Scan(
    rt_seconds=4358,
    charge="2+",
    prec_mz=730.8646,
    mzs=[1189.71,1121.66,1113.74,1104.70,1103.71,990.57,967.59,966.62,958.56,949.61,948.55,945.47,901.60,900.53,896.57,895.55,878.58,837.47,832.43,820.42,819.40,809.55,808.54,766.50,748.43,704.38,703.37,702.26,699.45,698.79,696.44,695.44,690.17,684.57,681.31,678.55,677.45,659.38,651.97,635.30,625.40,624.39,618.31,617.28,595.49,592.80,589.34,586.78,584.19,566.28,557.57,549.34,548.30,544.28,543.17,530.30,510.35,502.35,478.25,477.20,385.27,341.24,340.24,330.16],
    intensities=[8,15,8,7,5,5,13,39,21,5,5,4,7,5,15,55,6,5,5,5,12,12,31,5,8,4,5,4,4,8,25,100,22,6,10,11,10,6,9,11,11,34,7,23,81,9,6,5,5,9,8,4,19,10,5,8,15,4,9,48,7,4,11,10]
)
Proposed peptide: EFAM[+15.9949]ASIANGIALH - confident, 99%
PTMs: oxidation on M4; Calculated monoisotopic mass: 1459.7130 Da; Precursor mass error: +1.2 ppm; Matched intensity: 63%; Backbone bonds with an ion: 9 of 13; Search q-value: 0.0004; Protein match: transketolase (tktA, Q600M4); Residues: 386-399; Organism: Mesomycoplasma hyopneumoniae; Precursor neutral mass: 1459.715 Da; Cleavage: one end was not made by the enzyme; Residues the ladder does not order: E1-F2, G10-I11, A12-H14
Peak identities: b(3)-H2O (330.16); y(3) (340.24); b(4)-H2O (477.20); b(4)-H2O M+1 (478.25); y(5) (510.35); b(5)-H2O (548.30); b(5)-H2O M+1 (549.34); b(5) (566.28); y(12)²⁺ (592.80); y(6) (624.39); y(6) M+1 (625.40); b(6)-H2O (635.30); y(7)-H2O (677.45); y(7) (695.44); y(7) M+1 (696.44); b(7)-H2O (748.43); b(7) (766.50); y(8) (808.54); y(8) M+1 (809.55); b(8)-H2O (819.40); b(8) (837.47); y(9)-NH3 (878.58); y(9) (895.55); y(9) M+1 (896.57); y(10)-H2O (948.55); y(10) (966.62); y(10) M+1 (967.59); b(10)-H2O (990.57); b(11)-H2O (1103.71); y(11) (1113.74); b(11) (1121.66)

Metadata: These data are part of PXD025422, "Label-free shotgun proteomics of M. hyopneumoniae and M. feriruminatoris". Species in the dataset: Mesomycoplasma hyopneumoniae 232 and Mycoplasma feriruminatoris. Enzyme: trypsin. Mass spectrometer LTQ Orbitrap Velos, fragmentation CID. Expect fragment mass errors of up to 0.5 m/z.